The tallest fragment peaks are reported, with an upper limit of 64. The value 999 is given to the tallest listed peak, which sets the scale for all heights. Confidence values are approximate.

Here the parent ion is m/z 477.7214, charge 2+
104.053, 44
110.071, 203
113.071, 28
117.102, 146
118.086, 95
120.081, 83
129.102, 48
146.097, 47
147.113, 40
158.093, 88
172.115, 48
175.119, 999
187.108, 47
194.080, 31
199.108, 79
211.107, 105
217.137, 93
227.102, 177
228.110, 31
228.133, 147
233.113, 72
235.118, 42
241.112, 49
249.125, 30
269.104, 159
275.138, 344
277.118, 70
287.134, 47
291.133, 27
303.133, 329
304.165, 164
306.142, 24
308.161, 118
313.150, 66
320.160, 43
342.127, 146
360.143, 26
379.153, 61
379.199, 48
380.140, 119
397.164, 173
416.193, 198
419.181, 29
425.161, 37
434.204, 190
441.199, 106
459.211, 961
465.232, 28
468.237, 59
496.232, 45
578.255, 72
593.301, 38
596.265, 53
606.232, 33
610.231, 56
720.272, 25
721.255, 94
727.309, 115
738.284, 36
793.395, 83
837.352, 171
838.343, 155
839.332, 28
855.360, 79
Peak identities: 118.09 -> y1; 233.11 -> y2; 459.21 -> y4; 596.27 -> y5; 727.31 -> y6; 855.36 -> y7; 228.13 -> b2; 496.23 -> b4; 837.35 -> b7; 419.18 -> b7^2; 441.20 -> y4-H2O; 578.26 -> y5-H2O; 838.34 -> y7-NH3; 211.11 -> b2-NH3; 468.24 -> a4; 342.13 -> PED internal; 397.16 -> QMH internal; 104.05 -> immonium M; 110.07 -> immonium H
Top candidate: VQMHPEDV
Certainty: 99%
Other possibilities: nothing close
PTMs: none | Molecular formula: C40H63N11O14S | Theoretical neutral mass: 953.4277 Da | Cleavages seen: 6 of 7 | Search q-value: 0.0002 | Order taken from the database: P5-E6

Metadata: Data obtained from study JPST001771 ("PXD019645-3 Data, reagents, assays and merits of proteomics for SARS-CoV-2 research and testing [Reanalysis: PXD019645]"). The sample: material: cells. Digestion was done with trypsin. MS/MS acquired on Orbitrap Fusion Lumos.